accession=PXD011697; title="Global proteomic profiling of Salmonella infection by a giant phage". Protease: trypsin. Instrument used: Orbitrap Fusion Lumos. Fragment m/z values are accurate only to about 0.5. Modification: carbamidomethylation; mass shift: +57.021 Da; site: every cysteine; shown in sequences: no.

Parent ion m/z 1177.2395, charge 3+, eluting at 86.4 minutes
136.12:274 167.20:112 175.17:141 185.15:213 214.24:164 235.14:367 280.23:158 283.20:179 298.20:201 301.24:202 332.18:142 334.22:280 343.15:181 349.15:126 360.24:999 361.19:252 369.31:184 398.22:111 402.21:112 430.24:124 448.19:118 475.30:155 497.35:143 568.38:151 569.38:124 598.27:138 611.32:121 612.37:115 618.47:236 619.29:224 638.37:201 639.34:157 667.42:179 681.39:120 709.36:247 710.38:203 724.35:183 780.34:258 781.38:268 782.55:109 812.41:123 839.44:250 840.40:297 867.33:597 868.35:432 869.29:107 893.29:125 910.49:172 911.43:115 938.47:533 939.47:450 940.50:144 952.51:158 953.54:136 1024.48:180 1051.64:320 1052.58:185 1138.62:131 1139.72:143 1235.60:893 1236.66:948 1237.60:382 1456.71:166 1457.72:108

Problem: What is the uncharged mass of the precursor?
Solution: With 1.00728 as the proton mass, (m/z − 1.00728) × 3 = 3528.697 Da.

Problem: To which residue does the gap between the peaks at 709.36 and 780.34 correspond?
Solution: The residue mass of alanine (A) is 71.04, which matches the gap of 70.98.

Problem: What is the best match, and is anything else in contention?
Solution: VNSM[Oxidation]YQTALPHVYAVGDVIGYPSLASAAYDQGR - 99%

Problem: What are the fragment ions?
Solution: 175.17: y1; 360.24: y3; 475.30: y4; 638.37: y5; 709.36: y6; 780.34: y7; 867.33: y8; 938.47: y9; 1051.64: y10; 1138.62: y11; 1235.60: y12; 618.47: y12(2+); 301.24: b3; 448.19: b4; 611.32: b5; 840.40: b7; 1024.48: b9; 283.20: b3-H2O; 430.24: b4-H2O; 812.41: a7; 214.24: b2 or y2-H2O; 136.12: imm. Y; 361.19: y3+i; 1052.58: y10+i

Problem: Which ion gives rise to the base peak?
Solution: m/z 360.24 is labelled y3, which refers to the last 3 residues (QGR), charge 1+.